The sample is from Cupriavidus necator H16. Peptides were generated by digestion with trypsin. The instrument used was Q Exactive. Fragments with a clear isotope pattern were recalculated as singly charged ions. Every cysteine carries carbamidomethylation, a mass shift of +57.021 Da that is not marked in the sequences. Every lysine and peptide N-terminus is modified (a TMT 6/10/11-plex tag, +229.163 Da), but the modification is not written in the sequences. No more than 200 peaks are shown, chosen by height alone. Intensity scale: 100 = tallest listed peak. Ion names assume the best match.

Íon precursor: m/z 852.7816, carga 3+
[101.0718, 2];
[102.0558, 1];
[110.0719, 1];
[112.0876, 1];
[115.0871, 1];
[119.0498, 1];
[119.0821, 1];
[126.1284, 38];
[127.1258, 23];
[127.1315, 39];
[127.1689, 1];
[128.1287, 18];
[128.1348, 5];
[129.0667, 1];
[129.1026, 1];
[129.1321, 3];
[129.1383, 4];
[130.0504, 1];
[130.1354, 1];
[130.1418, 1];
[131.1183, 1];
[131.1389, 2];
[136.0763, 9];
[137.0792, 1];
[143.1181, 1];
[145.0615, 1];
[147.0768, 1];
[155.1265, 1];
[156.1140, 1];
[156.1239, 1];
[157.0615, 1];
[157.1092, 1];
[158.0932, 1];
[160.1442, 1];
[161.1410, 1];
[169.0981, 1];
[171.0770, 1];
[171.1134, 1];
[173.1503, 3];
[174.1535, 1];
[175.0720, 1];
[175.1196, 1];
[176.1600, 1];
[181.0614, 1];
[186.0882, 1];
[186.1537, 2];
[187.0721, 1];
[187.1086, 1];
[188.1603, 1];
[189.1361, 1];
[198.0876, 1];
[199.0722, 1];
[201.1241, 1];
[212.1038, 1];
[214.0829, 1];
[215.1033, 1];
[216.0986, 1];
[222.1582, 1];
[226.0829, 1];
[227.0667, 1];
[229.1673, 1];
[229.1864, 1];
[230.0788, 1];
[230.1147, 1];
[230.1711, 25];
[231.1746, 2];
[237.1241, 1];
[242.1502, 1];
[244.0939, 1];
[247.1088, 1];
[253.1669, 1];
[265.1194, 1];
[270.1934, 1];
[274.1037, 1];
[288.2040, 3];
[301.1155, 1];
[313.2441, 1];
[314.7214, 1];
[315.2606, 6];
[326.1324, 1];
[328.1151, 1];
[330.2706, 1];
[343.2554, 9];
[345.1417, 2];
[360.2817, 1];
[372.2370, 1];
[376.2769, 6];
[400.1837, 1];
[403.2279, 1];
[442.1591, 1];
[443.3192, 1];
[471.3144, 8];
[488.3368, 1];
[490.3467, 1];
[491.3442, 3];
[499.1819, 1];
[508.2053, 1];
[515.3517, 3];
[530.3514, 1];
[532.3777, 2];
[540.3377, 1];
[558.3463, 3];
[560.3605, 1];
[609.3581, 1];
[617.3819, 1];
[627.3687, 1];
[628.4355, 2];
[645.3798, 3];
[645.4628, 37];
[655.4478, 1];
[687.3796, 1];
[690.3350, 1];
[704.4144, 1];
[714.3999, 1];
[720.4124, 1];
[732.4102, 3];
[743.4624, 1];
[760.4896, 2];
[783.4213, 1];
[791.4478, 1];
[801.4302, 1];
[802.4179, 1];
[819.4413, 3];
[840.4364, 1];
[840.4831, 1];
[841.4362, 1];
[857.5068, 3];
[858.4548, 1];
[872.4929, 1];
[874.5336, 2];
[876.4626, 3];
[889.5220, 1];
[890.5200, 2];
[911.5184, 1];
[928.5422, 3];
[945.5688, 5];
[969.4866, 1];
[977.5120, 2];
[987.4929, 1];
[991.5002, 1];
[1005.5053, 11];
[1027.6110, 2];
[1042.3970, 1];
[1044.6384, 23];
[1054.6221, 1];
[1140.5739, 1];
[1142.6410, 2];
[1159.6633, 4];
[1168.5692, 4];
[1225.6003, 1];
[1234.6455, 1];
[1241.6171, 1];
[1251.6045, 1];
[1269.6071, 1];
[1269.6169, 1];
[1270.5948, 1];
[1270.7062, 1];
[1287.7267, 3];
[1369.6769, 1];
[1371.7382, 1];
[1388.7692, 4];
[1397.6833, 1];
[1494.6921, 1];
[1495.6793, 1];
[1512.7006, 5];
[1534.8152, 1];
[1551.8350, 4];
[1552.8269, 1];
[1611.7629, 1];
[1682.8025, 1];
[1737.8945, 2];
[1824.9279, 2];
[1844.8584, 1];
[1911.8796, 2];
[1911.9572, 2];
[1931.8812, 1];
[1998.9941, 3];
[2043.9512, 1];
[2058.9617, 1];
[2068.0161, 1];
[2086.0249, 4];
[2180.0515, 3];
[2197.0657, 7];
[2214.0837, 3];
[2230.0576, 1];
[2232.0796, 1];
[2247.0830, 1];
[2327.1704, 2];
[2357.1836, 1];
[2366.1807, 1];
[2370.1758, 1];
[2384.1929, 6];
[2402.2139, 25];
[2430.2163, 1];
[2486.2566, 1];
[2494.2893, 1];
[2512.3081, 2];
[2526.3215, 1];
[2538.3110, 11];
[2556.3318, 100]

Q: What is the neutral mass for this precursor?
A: With 1.00728 as the proton mass, (m/z − 1.00728) × 3 = 2555.323 Da.

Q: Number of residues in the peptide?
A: Its length is 19 residues.

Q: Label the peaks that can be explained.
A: y1 +K 376.2769, y2 +R 532.3777, y3 +I 645.4628, y4 +D 760.4896, y5 +N 874.5336, y6 +A 945.5688, y7 +V 1044.6384, y8 +D 1159.6633, y9 +Q 1287.7267, y10 +T 1388.7692, y11 +Y 1551.8350, y13 +GE 1737.8945, y14 +S 1824.9279, y15 +S 1911.9572, y16 +S 1998.9941, y17 +S 2086.0249, y18 +Q 2214.0837, b1 +L 343.2554, b2 +Q 471.3144, b3 +S 558.3463, b4 +S 645.3798, b5 +S 732.4102, b6 +S 819.4413, b7 +G 876.4626, b8 +E 1005.5053, b9 +Y 1168.5692, b10 +T 1269.6169, b11 +Q 1397.6833, b12 +D 1512.7006, b13 +V 1611.7629, b14 +A 1682.8025, b16 +ND 1911.8796, y2-NH3 515.3517, y3-NH3 628.4355, y3-NH3 2+ 314.7214, y4-NH3 743.4624, y4-NH3 2+ 372.2370, y5-NH3 857.5068, y6-NH3 928.5422, y7-NH3 1027.6110, y8-NH3 1142.6410, y9-NH3 1270.7062, y10-NH3 1371.7382, y11-NH3 1534.8152, y17-H2O 2068.0161, y18-NH3 2197.0657, b3-H2O 540.3377, b4-H2O 627.3687, b5-H2O 714.3999, b6-H2O 801.4302, b6-NH3 802.4179, b7-H2O 858.4548, b8-H2O 987.4929, b10-H2O 1251.6045, b12-H2O 1494.6921, a1 315.2606, a2 443.3192, a3 530.3514, a4 617.3819, a5 704.4144, a6 791.4478, a8 977.5120, a9 1140.5739, a10 1241.6171, a11 1369.6769, parent 2556.3318, VA-CO internal 143.1181, SG internal 145.0615, SS-CO internal 147.0768, SS-H2O internal 157.0615, AN-CO internal 158.0932, VA internal 171.1134, SS internal 175.0720, AN internal 186.0882, GE internal 187.0721, DV-CO internal 187.1086, QS-H2O internal 198.0876, TQ-H2O internal 212.1038, DV internal 215.1033, QS internal 216.0986, ND internal 230.0788, TQ internal 230.1147, YT-CO internal 237.1241, QD internal 244.0939, YT-H2O internal 247.1088, YT internal 265.1194, IR internal 270.1934, SGE internal 274.1037, AND internal 301.1155, TQD internal 345.1417, DVAN internal 400.1837, YTQD internal 508.2053, imm Q 101.0718, imm E 102.0558, imm R-NH3 112.0876, imm Y 136.0763, whole tag 230.1711, tag reporter 126.1284, tag reporter 127.1258, tag reporter 127.1315, tag reporter 128.1287, tag reporter 128.1348, tag reporter 129.1321, tag reporter 129.1383, tag reporter 130.1354, tag reporter 130.1418, tag reporter 131.1389, imm Y M+1 137.0792, whole tag M+1 231.1746, y11 M+1 1552.8269

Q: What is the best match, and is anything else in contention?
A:
* LQSSSSGEYTQDVANDIRK (prob. 99%)

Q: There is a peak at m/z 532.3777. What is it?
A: m/z 532.3777 is due to y2, that is, the last 2 residues (RK), charge 1+.

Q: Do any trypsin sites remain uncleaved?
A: After R18; 1 in total.